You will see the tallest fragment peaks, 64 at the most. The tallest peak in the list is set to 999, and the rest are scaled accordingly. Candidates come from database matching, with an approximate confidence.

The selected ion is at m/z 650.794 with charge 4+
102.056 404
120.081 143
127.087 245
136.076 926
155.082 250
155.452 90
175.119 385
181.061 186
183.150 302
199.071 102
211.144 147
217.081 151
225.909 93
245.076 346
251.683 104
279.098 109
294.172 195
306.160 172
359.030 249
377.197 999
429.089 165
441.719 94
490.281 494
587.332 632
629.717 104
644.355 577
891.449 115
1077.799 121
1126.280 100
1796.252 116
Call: DENEGQHMVHTALSYDEGPIAMR
Confidence: high, 90%
Molecular formula: C108H166N32O39S2; Monoisotopic mass: 2599.1431 Da; Intensity explained: 78%; Bond coverage: 7 of 22; Source protein: 1-deoxy-D-xylulose-5-phosphate synthase (dxs, P54523); Residues: 450-472; Taxon: Bacillus subtilis
Assigned peaks:
ion	m/z
y1	175.119
y2	306.160
y3	377.197
y4	490.281
y5	587.332
y5++	294.172
y6	644.355
b2	245.076
a2	217.081
int. GP-CO	127.087
int. GP	155.082
int. PI-CO	183.150
int. PI	211.144
int. YD	279.098
immonium E	102.056
immonium Y	136.076

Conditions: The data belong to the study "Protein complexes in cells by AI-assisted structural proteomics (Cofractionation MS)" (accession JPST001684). Species sampled: Bacillus subtilis subsp. subtilis str. 168. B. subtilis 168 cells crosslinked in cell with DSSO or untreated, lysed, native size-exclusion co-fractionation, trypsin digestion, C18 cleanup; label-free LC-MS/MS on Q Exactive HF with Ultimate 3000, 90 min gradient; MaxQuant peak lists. The sample: strain: 168. Proteins were digested with trypsin.